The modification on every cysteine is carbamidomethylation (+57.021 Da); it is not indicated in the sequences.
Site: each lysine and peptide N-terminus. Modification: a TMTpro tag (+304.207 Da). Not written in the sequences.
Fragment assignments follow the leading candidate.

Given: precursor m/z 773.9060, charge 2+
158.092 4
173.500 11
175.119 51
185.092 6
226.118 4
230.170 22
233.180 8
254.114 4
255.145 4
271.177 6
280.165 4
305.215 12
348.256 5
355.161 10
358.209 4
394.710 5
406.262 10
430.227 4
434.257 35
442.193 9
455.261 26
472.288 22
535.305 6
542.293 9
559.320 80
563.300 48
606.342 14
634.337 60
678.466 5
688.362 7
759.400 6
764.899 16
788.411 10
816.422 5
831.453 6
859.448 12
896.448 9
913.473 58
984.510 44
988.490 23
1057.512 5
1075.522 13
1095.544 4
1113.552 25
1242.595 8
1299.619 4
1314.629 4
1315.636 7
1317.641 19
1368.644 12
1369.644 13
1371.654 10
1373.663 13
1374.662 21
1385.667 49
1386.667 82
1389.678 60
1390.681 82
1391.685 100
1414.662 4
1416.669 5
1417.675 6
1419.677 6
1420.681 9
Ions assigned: 158.092 [y1-NH3], 175.119 [y1], 185.092 [SP internal], 226.118 [APG internal], 271.177 [y2-NH3], 305.215 [tag ion], 355.161 [EAPG internal], 358.209 [y3-NH3], 406.262 [a1], 434.257 [b1], 442.193 [PGAES internal], 455.261 [y4-NH3], 472.288 [y4], 535.305 [a2], 542.293 [y5-NH3], 559.320 [y5], 563.300 [b2], 606.342 [a3], 634.337 [b3], 688.362 [y6], 759.400 [y7], 764.899 [precursor-H2O++], 788.411 [b5], 816.422 [y8], 831.453 [a6], 859.448 [b6], 896.448 [y9-NH3], 913.473 [y9], 984.510 [y10], 988.490 [b7], 1057.512 [b8-H2O], 1075.522 [b8], 1095.544 [y11-H2O], 1113.552 [y11]
Assignment: EEAPGAESPSLR (prob. 99%)
Mods: only the fixed ones
Precursor mass error: +1.0 ppm
Backbone bonds with an ion: 9 of 11
From protein: Transmembrane and ubiquitin-like domain-containing protein 1 (Tmub1, Q53AQ4)
Position in protein: 64-75
Species: Rattus norvegicus
Observed mass: 1545.797 Da
Residues whose order the peaks leave open: P9-L11

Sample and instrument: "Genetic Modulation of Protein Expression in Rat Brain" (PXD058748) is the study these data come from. Sample source (organism): Rattus norvegicus. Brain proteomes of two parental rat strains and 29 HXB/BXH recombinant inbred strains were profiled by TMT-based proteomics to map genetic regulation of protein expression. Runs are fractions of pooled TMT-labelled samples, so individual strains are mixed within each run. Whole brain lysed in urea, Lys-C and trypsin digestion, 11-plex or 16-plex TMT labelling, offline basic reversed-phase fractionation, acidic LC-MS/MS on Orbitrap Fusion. Experimental condition: material: whole brain. The digest was prepared with trypsin. Instrument: Orbitrap Fusion (fragmentation by HCD).